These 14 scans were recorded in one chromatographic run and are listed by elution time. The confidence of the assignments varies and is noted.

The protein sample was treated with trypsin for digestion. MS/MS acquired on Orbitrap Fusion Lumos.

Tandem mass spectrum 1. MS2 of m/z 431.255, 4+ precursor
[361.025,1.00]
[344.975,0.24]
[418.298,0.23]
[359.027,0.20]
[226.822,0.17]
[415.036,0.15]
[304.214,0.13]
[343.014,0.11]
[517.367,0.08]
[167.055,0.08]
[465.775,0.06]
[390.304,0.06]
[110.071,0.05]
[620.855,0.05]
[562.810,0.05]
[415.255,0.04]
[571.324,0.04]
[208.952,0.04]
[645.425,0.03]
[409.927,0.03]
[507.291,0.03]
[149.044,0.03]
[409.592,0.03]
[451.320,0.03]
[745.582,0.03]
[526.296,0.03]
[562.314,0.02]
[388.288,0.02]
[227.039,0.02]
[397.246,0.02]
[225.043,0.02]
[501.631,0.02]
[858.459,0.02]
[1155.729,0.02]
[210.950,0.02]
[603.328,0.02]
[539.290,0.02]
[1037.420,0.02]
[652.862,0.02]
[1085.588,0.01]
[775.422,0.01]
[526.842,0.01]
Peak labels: imm(H) 110.071, y(2) 2+ 304.214, a(1) 390.304, y(4) 2+ 397.246, prec-CH4SO 4+ 415.255, b(1) 418.298, y(5) 2+ 465.775, y(6)-CH4SO 2+ 507.291, b(2) 517.367, y(6) 2+ 539.290, y(7)-CH4SO 2+ 571.324, y(7) 2+ 603.328, y(8)-CH4SO 2+ 620.855, b(3) 645.425, y(8) 2+ 652.862
Ranked matches:
#1 (tmtpro)-IVQM(ox)HAN(deam)K(tmtpro)R - 98%
PTMs: a TMTpro tag on the N-terminus, oxidation on M4, deamidation on N7 and a TMTpro tag on K8
Monoisotopic mass: 1720.9904 Da
Backbone bonds with an ion: 6 of 8
Order not fixed by the main ion series: A6-N7, K8-R9

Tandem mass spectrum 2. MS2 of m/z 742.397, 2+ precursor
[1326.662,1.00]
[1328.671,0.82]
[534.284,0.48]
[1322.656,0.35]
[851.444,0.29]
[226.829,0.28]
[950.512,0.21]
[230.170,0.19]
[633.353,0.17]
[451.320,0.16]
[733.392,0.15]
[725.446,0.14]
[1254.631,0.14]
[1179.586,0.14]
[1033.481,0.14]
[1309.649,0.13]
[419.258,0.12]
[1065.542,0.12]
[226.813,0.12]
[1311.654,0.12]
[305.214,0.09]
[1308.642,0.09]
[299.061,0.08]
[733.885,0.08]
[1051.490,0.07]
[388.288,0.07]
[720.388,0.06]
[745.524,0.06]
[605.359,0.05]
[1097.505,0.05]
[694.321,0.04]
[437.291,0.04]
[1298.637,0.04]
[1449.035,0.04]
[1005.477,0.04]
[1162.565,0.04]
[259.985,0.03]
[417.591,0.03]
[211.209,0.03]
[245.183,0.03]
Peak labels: intact tag 305.214, b(1) 419.258, y(1) 451.320, b(2) 534.284, a(3) 605.359, b(3) 633.353, b(4) 720.388, prec-H2O 2+ 733.392, prec-NH3 2+ 733.885, y(5) 851.444, y(6) 950.512, a(7) 1005.477, b(7) 1033.481, y(7) 1065.542
Ranked matches:
#1 (tmtpro)-NDVSD(-h2o)SEK(tmtpro) - 45%
#2 (tmtpro)-NDVSDS(-h2o)EK(tmtpro) - 25%
#3 (tmtpro)-NDVSDSE(-h2o)K(tmtpro) - 20%
Localization is not certain.

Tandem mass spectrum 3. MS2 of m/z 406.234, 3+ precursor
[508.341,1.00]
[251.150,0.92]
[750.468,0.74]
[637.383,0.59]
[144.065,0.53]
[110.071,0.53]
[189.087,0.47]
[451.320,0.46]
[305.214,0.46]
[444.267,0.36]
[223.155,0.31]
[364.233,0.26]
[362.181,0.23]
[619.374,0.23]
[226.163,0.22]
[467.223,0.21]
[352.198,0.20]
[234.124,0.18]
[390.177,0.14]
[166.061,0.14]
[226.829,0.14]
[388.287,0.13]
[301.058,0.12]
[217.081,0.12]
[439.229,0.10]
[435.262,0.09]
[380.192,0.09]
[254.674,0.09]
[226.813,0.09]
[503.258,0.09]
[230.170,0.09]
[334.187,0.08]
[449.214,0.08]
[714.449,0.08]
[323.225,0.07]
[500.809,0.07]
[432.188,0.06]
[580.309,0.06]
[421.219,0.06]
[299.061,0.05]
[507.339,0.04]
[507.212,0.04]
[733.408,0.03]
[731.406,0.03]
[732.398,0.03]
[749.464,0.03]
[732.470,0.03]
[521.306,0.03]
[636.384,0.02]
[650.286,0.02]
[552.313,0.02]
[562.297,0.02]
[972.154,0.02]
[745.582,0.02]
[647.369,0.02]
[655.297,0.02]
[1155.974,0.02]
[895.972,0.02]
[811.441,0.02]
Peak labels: imm(H) 110.071, a(2) 189.087, b(2) 217.081, int(LH-CO) 223.155, y(1) 2+ 226.163, int(LH) 251.150, y(2) 2+ 254.674, intact tag 305.214, int(TLH-H2O) 334.187, int(TLH) 352.198, int(HLE-H2O) 362.181, int(LHL) 364.233, int(HLE) 380.192, y(5)-H2O 2+ 435.262, a(4) 439.229, y(5) 2+ 444.267, b(4)-H2O 449.214, y(1) 451.320, b(4) 467.223, y(6) 2+ 500.809, y(2) 508.341, a(5) 552.313, b(5)-H2O 562.297, b(5) 580.309, y(3)-H2O 619.374, y(3) 637.383, y(4) 750.468
Ranked matches:
#1 DTLHLEGK(tmtpro) - 99%
PTMs: a TMTpro tag on K8
Monoisotopic mass: 1215.6784 Da
Backbone bonds with an ion: 6 of 7
Order not fixed by the main ion series: D1-T2

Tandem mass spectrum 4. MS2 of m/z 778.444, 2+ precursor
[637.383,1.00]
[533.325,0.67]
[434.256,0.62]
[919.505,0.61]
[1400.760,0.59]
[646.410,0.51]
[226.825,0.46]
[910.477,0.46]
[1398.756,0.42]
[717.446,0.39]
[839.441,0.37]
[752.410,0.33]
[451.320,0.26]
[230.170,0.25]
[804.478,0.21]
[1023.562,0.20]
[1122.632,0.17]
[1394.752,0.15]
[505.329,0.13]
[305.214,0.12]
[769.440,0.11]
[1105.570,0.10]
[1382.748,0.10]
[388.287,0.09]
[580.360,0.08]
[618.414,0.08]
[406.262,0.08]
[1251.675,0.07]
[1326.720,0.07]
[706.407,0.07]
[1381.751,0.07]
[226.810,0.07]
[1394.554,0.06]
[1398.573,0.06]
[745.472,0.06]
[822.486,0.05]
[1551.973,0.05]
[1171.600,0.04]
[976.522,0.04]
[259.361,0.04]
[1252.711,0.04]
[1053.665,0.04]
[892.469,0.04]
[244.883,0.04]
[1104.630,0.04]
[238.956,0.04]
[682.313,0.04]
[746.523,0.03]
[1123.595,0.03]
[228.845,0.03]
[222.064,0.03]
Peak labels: intact tag 305.214, a(1) 406.262, b(1) 434.256, y(1) 451.320, a(2) 505.329, b(2) 533.325, y(2) 580.360, a(3) 618.414, y(3) 637.383, b(3) 646.410, b(4) 717.446, y(4) 752.410, prec-H2O 2+ 769.440, b(5) 804.478, y(5) 839.441, y(6)-H2O 892.469, y(6) 910.477, b(6) 919.505, b(7) 976.522, y(7) 1023.562, y(8)-H2O 1104.630, b(8) 1105.570, y(8) 1122.632
Ranked matches:
#1 (tmtpro)-EVIASN(deam)GEK(tmtpro) - 99%
PTMs: a TMTpro tag on the N-terminus, deamidation on N6 and a TMTpro tag on K9
Monoisotopic mass: 1554.8750 Da
Backbone bonds with an ion: 8 of 8
Order not fixed by the main ion series: none

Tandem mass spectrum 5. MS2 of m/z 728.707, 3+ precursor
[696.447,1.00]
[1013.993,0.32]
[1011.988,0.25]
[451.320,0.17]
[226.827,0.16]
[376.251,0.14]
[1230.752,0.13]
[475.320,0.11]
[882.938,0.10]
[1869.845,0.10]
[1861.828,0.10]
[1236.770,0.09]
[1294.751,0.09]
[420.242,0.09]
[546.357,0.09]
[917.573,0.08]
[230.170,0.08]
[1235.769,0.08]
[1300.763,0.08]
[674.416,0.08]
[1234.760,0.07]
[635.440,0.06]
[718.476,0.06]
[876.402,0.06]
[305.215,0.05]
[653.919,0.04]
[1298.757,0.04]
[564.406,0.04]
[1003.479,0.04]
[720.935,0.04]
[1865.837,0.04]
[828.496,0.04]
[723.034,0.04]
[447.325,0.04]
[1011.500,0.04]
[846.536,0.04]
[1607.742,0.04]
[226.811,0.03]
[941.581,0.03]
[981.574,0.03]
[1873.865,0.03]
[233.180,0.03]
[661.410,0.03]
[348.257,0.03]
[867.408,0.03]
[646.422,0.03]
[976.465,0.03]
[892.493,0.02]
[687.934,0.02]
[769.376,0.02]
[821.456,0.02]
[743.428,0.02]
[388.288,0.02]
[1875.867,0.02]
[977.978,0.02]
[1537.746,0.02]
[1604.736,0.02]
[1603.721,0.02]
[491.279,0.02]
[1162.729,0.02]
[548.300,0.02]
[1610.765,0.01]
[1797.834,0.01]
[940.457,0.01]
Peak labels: intact tag 305.215, b(1) 420.242, y(1) 451.320, b(2) 491.279, b(3) 548.300, prec-NH3 3+ 723.034, y(3) 743.428, y(11) 2+ 769.376, y(14) 2+ 882.938, y(11) 1537.746, b(13) 1604.736
Ranked matches:
#1 (tmtpro)-DAGVGSGISNEQYEK(tmtpro) with a sodium ion in place of a proton (+21.982 Da) (unlocalised) - 40%

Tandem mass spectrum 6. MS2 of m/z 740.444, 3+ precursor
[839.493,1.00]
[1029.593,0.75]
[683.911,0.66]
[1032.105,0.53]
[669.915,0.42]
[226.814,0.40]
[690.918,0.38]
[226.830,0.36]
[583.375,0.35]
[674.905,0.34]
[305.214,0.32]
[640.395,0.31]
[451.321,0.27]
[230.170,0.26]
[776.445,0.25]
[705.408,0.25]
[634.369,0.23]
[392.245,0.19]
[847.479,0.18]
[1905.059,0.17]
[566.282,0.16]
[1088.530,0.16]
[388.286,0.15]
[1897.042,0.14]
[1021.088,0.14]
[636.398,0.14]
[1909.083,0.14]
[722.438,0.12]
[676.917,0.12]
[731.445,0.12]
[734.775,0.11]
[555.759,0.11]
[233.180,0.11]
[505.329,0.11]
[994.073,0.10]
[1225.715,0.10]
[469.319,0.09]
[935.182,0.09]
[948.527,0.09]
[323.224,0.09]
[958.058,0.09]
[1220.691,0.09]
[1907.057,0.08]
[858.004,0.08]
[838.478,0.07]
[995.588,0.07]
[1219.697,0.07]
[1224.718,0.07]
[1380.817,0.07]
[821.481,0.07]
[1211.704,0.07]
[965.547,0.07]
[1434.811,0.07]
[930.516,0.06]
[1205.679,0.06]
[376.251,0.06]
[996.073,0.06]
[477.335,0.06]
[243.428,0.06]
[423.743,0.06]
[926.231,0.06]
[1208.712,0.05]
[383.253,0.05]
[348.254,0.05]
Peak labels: intact tag 305.214, b(1) 392.245, y(1) 451.321, a(2) 477.335, b(2) 505.329, b(3) 634.369, y(5) 2+ 636.398, b(8) 2+ 690.918, b(4) 705.408, y(7) 2+ 722.438, prec-NH3 3+ 734.775, b(5) 776.445, y(4)-H2O 821.481, y(4) 839.493, b(6) 847.479, y(10) 2+ 858.004, b(7)-H2O 930.516, b(7) 948.527, b(8) 1380.817
Ranked matches:
#1 (tmtpro)-SLEAAATK(tmtpro)PTW(kyn)K(tmtpro) - 85%
PTMs: a TMTpro tag on the N-terminus, a TMTpro tag on K8, oxidation to kynurenine on W11 and a TMTpro tag on K12
Monoisotopic mass: 2218.3143 Da
Backbone bonds with an ion: 9 of 11
Species: Bdellovibrio bacteriovorus
Order not fixed by the main ion series: P9-W11

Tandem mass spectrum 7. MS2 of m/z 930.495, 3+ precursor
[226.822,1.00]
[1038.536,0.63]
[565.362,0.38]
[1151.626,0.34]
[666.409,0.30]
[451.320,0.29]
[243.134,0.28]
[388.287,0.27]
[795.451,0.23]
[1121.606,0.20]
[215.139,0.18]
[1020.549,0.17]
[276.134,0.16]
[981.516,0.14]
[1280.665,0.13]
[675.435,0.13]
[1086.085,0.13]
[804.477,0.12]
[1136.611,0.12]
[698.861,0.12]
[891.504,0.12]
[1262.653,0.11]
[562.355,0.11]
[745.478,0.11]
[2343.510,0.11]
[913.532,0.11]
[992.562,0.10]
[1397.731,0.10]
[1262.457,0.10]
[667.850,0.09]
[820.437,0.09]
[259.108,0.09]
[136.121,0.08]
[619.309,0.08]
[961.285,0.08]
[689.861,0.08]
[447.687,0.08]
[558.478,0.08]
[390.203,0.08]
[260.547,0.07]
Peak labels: a(2) 215.139, b(2) 243.134, int(FQ) 276.134, b(3) 390.203, y(1) 451.320, int(EK(tmtpro)) 562.355, y(2) 565.362, b(5) 619.309, y(3) 666.409, int(EK(tmtpro)L) 675.435, b(9)-H2O 2+ 689.861, b(9) 2+ 698.861, y(4) 795.451, int(EEK(tmtpro)L) 804.477, y(11) 2+ 913.532, y(6) 981.516, y(7) 1038.536, y(14) 2+ 1086.085, y(15) 2+ 1136.611, y(8) 1151.626, y(9)-H2O 1262.653, y(9) 1280.665
Ranked matches:
#1 LEFQTSEEK(tmtpro)LEIGGEETNK(tmtpro) - 99%
PTMs: a TMTpro tag on K9 and a TMTpro tag on K19
Monoisotopic mass: 2788.4628 Da
Backbone bonds with an ion: 14 of 18
Species: Bdellovibrio bacteriovorus
Order not fixed by the main ion series: L1-E2, S6-E8, G14-E15

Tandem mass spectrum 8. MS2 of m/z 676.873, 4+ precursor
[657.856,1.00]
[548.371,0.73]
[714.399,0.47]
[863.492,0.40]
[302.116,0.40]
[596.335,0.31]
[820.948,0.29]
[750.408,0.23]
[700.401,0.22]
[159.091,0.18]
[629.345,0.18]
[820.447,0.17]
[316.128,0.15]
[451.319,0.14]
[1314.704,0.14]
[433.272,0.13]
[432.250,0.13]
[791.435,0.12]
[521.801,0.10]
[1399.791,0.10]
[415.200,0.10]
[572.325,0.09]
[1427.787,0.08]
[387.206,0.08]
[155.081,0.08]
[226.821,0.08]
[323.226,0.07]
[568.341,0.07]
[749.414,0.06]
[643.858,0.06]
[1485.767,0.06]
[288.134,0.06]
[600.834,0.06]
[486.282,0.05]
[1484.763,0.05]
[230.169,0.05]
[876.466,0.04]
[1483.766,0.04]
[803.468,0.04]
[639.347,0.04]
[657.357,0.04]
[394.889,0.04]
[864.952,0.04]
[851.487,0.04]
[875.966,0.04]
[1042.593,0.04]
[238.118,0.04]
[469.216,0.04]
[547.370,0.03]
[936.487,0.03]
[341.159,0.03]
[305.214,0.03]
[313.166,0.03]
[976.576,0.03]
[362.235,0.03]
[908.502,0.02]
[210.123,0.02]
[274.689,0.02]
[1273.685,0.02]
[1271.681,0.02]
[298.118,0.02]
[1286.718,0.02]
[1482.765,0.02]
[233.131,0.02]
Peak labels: int(PG) 155.081, imm(W) 159.091, y(2) 2+ 274.689, int(PW(diox)-CO) 288.134, int(PGM(ox)) 302.116, intact tag 305.214, int(PW(diox)) 316.128, int(IPGM(ox)) 415.200, y(4) 2+ 432.250, y(1) 451.319, b(7) 2+ 486.282, b(8) 2+ 521.801, y(2) 548.371, b(9) 2+ 572.325, b(10) 2+ 600.834, b(11) 2+ 629.345, y(8) 2+ 639.347, b(12) 2+ 657.856, b(13) 2+ 714.399, y(3)-NH3 749.414, b(15) 2+ 791.435, b(5) 803.468, y(4) 863.492, b(16) 2+ 864.952, y(5) 976.576, b(8) 1042.593, a(12) 1286.718, b(12) 1314.704, a(13) 1399.791, b(13) 1427.787
Ranked matches:
#1 (tmtpro)-RAEAAPAATGGGIPGM(ox)LPW(diox)PK(tmtpro) - 85%
#2 (tmtpro)-RAEAAPAATGGGIP(ox)GMLPW(diox)PK(tmtpro) - 5%
Localization is not certain.
PTMs: a TMTpro tag on the N-terminus, oxidation on M16, dioxidation on W19 and a TMTpro tag on K21
Monoisotopic mass: 2703.4664 Da
Backbone bonds with an ion: 13 of 20
Order not fixed by the main ion series: R1-A5, P6-A7, P14-G15, P18-W19

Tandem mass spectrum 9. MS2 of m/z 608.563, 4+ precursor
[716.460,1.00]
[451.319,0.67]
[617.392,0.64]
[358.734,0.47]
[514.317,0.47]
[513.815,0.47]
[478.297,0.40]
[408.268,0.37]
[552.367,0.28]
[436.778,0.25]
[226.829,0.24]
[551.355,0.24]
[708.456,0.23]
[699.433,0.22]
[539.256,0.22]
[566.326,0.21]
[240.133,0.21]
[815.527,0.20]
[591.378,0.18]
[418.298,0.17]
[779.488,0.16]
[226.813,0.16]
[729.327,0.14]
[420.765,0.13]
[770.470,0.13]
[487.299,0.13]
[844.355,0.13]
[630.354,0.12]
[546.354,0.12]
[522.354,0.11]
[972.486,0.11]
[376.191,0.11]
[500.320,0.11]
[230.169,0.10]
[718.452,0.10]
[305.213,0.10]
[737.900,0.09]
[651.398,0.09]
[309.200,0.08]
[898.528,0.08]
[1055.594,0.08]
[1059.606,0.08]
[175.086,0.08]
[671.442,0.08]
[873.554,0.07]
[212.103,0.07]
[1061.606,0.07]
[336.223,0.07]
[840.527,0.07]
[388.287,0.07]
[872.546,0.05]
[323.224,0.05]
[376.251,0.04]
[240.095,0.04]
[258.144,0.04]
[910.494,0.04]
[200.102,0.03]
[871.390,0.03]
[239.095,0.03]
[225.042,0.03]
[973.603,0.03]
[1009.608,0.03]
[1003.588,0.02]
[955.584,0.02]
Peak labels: intact tag 305.213, y(3) 376.191, b(1) 418.298, b(5) 2+ 420.765, y(4) 539.256, b(7) 2+ 566.326, b(8) 2+ 630.354, y(5) 729.327, b(10) 2+ 737.900, b(5) 840.527, y(6) 844.355, b(6) 1003.588
Ranked matches:
#1 (tmtpro)-LLATHYQQTNLDW(kyn)YNSR - 40%

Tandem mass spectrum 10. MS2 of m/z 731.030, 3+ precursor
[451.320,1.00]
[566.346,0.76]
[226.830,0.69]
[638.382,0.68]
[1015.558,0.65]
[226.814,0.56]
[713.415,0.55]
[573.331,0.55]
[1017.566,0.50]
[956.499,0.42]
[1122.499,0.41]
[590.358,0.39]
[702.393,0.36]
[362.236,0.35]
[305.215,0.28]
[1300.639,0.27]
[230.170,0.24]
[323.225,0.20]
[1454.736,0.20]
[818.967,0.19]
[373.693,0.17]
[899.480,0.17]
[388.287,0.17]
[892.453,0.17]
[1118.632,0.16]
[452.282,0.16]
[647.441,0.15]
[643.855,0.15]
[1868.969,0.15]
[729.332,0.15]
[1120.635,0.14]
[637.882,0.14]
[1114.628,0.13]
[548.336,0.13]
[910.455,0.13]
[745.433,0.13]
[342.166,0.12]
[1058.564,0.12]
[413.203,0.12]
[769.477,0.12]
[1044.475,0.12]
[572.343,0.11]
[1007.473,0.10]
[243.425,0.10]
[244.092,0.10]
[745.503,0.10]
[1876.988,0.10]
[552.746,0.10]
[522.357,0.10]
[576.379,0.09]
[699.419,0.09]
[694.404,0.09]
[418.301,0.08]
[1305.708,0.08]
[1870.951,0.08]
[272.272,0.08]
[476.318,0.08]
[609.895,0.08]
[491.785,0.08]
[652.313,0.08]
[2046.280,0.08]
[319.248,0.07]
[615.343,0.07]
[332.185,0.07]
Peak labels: int(GGE) 244.092, intact tag 305.215, b(1) 362.236, y(1) 451.320, y(2)-H2O 548.336, y(2) 566.346, b(3) 573.331, y(3) 713.415, b(5) 892.453, y(5) 899.480, y(6) 956.499, b(6) 1007.473, b(7) 1122.499
Ranked matches:
#1 (tmtpro)-GPNW(kyn)EDDLGGEFDK(tmtpro) - 90%
PTMs: a TMTpro tag on the N-terminus, oxidation to kynurenine on W4 and a TMTpro tag on K14
Monoisotopic mass: 2190.0726 Da
Backbone bonds with an ion: 10 of 13
Order not fixed by the main ion series: P2-N3, W4-E5, G10-E11

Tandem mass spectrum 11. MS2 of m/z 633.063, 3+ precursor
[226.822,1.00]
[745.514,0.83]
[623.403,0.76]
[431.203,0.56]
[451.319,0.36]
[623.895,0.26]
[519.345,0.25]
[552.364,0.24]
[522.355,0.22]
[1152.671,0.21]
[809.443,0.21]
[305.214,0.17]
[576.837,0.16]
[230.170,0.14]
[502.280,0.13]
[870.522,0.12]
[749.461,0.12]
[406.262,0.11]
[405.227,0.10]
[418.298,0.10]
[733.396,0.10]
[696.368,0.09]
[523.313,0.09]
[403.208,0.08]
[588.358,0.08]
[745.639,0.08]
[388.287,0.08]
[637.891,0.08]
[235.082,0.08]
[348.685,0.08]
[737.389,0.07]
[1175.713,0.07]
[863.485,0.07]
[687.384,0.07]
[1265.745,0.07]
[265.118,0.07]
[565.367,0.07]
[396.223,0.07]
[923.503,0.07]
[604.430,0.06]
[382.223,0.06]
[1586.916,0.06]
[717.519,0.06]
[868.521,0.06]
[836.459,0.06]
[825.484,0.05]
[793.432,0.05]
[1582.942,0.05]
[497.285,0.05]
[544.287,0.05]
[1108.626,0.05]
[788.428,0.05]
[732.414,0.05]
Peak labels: intact tag 305.214, b(1) 406.262, int(PVD(-h2o)H) 431.203, y(1) 451.319, b(2) 519.345, y(2) 552.364, y(8) 2+ 576.837, b(8) 2+ 588.358, a(3) 604.430, y(3) 623.403, b(9) 2+ 637.891, a(4) 717.519, b(4) 745.514, y(8) 1152.671, b(8) 1175.713, y(9) 1265.745
Ranked matches:
#1 (tmtpro)-TILLPVD(-h2o)HVATK(tmtpro) - 85%
PTMs: a TMTpro tag on the N-terminus, dehydration on D7 and a TMTpro tag on K12
Monoisotopic mass: 1896.1694 Da
Backbone bonds with an ion: 8 of 11
Species: Bdellovibrio bacteriovorus
Order not fixed by the main ion series: P5-H8

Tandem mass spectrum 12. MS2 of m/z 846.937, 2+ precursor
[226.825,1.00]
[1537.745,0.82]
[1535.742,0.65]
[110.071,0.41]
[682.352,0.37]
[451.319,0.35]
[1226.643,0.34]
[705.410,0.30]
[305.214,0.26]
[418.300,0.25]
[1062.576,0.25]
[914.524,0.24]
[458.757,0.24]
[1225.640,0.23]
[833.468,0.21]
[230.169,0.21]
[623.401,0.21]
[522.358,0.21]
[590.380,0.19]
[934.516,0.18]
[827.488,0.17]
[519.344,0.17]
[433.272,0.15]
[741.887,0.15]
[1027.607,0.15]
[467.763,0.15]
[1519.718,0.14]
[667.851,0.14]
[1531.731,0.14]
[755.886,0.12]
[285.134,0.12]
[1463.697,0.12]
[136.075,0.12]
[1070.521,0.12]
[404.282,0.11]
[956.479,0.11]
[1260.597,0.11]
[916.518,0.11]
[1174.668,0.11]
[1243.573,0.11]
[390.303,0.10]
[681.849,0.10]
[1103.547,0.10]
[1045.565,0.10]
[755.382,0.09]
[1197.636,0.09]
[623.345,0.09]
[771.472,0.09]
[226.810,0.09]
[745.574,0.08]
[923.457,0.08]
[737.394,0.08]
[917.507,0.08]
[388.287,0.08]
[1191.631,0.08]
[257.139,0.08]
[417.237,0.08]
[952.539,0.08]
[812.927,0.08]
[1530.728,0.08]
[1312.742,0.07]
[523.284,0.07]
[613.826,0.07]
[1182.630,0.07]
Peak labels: intact tag 305.214, b(1) 433.272, b(2) 623.345, y(6) 737.394, y(8) 923.457, b(5) 956.479, y(9) 1070.521, b(6) 1103.547, y(10)-NH3 1243.573, y(10) 1260.597
Ranked matches:
#1 (tmtpro)-QW(kyn)FGEFISQSR - 40%

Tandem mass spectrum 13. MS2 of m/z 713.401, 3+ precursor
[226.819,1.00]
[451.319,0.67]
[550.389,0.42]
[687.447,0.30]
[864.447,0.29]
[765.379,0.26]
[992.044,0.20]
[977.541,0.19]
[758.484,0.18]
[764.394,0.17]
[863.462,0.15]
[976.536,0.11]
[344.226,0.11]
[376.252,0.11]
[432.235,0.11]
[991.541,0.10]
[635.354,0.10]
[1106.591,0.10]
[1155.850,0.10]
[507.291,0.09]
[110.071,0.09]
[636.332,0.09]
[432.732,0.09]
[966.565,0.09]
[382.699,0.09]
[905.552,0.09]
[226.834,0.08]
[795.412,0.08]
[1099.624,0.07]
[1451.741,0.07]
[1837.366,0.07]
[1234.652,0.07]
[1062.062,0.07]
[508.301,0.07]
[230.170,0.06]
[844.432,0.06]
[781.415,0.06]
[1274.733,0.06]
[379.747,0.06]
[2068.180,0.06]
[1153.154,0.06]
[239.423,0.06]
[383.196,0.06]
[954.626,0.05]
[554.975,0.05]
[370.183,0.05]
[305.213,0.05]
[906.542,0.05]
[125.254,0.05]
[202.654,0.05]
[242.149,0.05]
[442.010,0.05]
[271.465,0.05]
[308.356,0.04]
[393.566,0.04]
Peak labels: imm(H) 110.071, intact tag 305.213, y(3) 2+ 344.226, b(1) 376.252, y(4) 2+ 379.747, y(1) 451.319, b(2) 507.291, y(2) 550.389, b(3) 635.354, y(3) 687.447, y(4) 758.484, b(4) 764.394, b(12) 2+ 844.432, b(5) 863.462, y(5) 905.552, b(6) 976.536, b(10) 1451.741
Ranked matches:
#1 (tmtpro)-AMQEVLQ(deam)QFAHVK(tmtpro) - 40%
#2 (tmtpro)-AMQEVLQQ(deam)FAHVK(tmtpro) - 35%
#3 (tmtpro)-AMQ(deam)EVLQQFAHVK(tmtpro) - 20%
Localization is not certain.

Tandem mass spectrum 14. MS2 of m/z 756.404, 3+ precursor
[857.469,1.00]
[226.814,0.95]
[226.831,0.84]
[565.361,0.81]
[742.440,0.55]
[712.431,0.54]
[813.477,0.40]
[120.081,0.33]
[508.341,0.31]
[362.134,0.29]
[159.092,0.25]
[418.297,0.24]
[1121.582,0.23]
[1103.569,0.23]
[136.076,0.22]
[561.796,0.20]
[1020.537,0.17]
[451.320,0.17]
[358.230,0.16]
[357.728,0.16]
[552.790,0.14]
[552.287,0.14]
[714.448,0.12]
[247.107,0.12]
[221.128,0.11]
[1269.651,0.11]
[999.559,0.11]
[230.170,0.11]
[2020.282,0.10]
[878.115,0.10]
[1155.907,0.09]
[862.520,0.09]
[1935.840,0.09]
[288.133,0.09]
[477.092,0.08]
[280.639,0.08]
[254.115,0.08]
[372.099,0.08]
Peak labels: imm(F) 120.081, imm(Y) 136.076, imm(W) 159.092, int(D(-h2o)GV) 254.115, int(WT) 288.133, b(1) 418.297, y(1) 451.320, y(2) 508.341, y(3) 565.361, y(4) 712.431, a(5) 714.448, b(5) 742.440, y(5) 813.477, b(6) 857.469, y(6) 999.559, b(7) 1020.537, b(8)-H2O 1103.569, b(8) 1121.582
Ranked matches:
#1 (tmtpro)-LAD(-h2o)GVDYTFWTFGGK(tmtpro) - 85%
PTMs: a TMTpro tag on the N-terminus, dehydration on D3 and a TMTpro tag on K15
Monoisotopic mass: 2266.1919 Da
Backbone bonds with an ion: 11 of 14
Species: Bdellovibrio bacteriovorus
Order not fixed by the main ion series: A2-V5